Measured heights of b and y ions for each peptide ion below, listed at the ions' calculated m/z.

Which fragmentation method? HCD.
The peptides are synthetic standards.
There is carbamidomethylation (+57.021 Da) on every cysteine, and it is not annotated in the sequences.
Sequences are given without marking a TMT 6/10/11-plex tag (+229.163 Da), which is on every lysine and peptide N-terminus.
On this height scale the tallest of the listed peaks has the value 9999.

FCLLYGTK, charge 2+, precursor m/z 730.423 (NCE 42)
peak 376.276 4199 <y(1)>
peak 377.239 5400 <b(1)>
peak 477.323 1899 <y(2)>
peak 534.345 6401 <y(3)>
peak 537.269 9999 <b(2)>
peak 650.353 7402 <b(3)>
peak 697.408 5497 <y(4)>
peak 763.437 5698 <b(4)>
peak 810.492 2600 <y(5)>
peak 923.576 900 <y(6)>
peak 926.501 1800 <b(5)>
peak 983.522 1000 <b(6)>
peak 1083.607 800 <y(7)>
peak 1084.570 600 <b(7)>

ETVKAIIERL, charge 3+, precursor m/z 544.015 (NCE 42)
peak 132.102 645 <y(1)>
peak 288.203 2903 <y(2)>
peak 359.213 2580 <b(1)>
peak 417.246 968 <y(3)>
peak 458.797 5161 <b(4)++>
peak 460.260 1612 <b(2)>
peak 494.316 9999 <b(5)++>
peak 530.330 1612 <y(4)>
peak 536.358 968 <y(7)++>
peak 550.858 9999 <b(6)++>
peak 559.329 968 <b(3)>
peak 585.892 645 <y(8)++>
peak 607.400 3225 <b(7)++>
peak 636.416 1612 <y(9)++>
peak 643.414 645 <y(5)>
peak 671.921 4194 <b(8)++>
peak 714.451 1290 <y(6)>

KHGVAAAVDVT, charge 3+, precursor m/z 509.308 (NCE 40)
peak 110.071 200 <imm. H>
peak 120.066 1899 <y(1)>
peak 219.134 400 <y(2)>
peak 362.747 600 <b(2)++>
peak 391.258 1999 <b(3)++>
peak 440.792 3200 <b(4)++>
peak 476.311 6498 <b(5)++>
peak 511.829 9999 <b(6)++>
peak 547.348 7900 <b(7)++>
peak 587.428 500 <b(1)>
peak 596.882 1200 <b(8)++>
peak 654.395 6899 <b(9)++>
peak 724.487 200 <b(2)>
peak 1093.688 100 <b(7)>

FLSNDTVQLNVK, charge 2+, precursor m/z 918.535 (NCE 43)
peak 376.276 6699 <y(1)>
peak 377.239 9999 <b(1)>
peak 475.344 2600 <y(2)>
peak 490.323 4499 <b(2)>
peak 577.355 1899 <b(3)>
peak 589.387 3000 <y(3)>
peak 691.398 1500 <b(4)>
peak 702.471 1999 <y(4)>
peak 806.425 7099 <b(5)>
peak 830.530 1400 <y(5)>
peak 907.472 3701 <b(6)>
peak 929.598 400 <y(6)>
peak 1006.541 1999 <b(7)>
peak 1030.646 300 <y(7)>
peak 1134.599 2199 <b(8)>
peak 1247.683 400 <b(9)>
peak 1361.726 400 <b(10)>

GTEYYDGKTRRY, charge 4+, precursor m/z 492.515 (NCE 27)
peak 337.208 9999 <y(6)+++>
peak 375.551 400 <y(7)+++>
peak 388.239 400 <b(2)>
peak 429.905 400 <y(8)+++>
peak 484.260 3601 <y(9)+++>
peak 517.282 2800 <b(3)>
peak 680.345 1600 <b(4)>
peak 958.436 5200 <b(6)>

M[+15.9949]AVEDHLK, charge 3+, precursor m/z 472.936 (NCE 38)
peak 313.713 2500 <y(3)++>
peak 371.226 900 <y(4)++>
peak 376.276 9999 <y(1)>
peak 377.206 500 <b(1)>
peak 435.748 200 <y(5)++>
peak 448.243 900 <b(2)>
peak 464.723 300 <b(6)++>
peak 485.282 200 <y(6)++>
peak 489.360 7597 <y(2)>
peak 520.801 500 <y(7)++>
peak 547.311 400 <b(3)>
peak 626.419 600 <y(3)>
peak 676.354 300 <b(4)>
peak 741.446 200 <y(4)>
peak 791.381 900 <b(5)>
peak 870.488 200 <y(5)>

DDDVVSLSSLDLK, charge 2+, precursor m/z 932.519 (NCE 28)
peak 345.197 1400 <b(1)>
peak 376.276 3100 <y(1)>
peak 460.224 3401 <b(2)>
peak 489.360 9999 <y(2)>
peak 575.251 6899 <b(3)>
peak 604.387 1600 <y(3)>
peak 674.319 2500 <b(4)>
peak 717.471 600 <y(4)>
peak 773.388 3100 <b(5)>
peak 804.503 900 <y(5)>
peak 860.420 1100 <b(6)>
peak 891.535 2099 <y(6)>
peak 973.504 900 <b(7)>
peak 1004.619 600 <y(7)>
peak 1060.536 500 <b(8)>
peak 1091.651 1500 <y(8)>
peak 1147.568 100 <b(9)>
peak 1190.719 800 <y(9)>
peak 1260.652 100 <b(10)>
peak 1289.788 1100 <y(10)>
peak 1375.679 1500 <b(11)>
peak 1404.815 300 <y(11)>
peak 1488.763 200 <b(12)>

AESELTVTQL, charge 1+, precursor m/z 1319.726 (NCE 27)
peak 430.250 1500 <b(2)>
peak 517.282 900 <b(3)>
peak 646.325 3300 <b(4)>
peak 759.409 4799 <b(5)>
peak 860.456 5698 <b(6)>
peak 959.525 9999 <b(7)>
peak 1060.572 5600 <b(8)>
peak 1188.631 3899 <b(9)>

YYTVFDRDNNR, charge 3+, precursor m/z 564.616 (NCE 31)
peak 175.119 3100 <y(1)>
peak 289.162 400 <y(2)>
peak 337.670 9999 <y(5)++>
peak 393.234 1200 <b(1)>
peak 395.184 200 <y(6)++>
peak 403.205 5400 <y(3)>
peak 468.718 300 <y(7)++>
peak 518.232 2099 <y(4)>
peak 556.297 2400 <b(2)>
peak 568.776 200 <y(9)++>
peak 587.808 900 <b(7)++>
peak 645.322 6000 <b(8)++>
peak 650.307 1800 <y(10)++>
peak 657.345 6098 <b(3)>
peak 674.333 600 <y(5)>
peak 702.343 1600 <b(9)++>
peak 756.413 3999 <b(4)>
peak 759.365 3899 <b(10)++>
peak 1018.508 3100 <b(6)>

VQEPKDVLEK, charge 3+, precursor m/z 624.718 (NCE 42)
peak 329.239 9198 <b(1)>
peak 376.276 8700 <y(1)>
peak 457.297 6899 <b(2)>
peak 505.318 4499 <y(2)>
peak 520.829 1200 <b(5)++>
peak 578.342 9999 <b(6)++>
peak 586.340 7900 <b(3)>
peak 595.381 300 <y(6)++>
peak 618.402 4199 <y(3)>
peak 627.877 1899 <b(7)++>
peak 643.908 7699 <y(7)++>
peak 683.393 300 <b(4)>
peak 684.419 1400 <b(8)++>
peak 708.429 1000 <y(8)++>
peak 717.471 4499 <y(4)>
peak 748.940 1500 <b(9)++>
peak 772.458 1999 <y(9)++>
peak 832.498 1999 <y(5)>
peak 1155.677 400 <b(6)>
peak 1286.808 700 <y(7)>
peak 1367.830 200 <b(8)>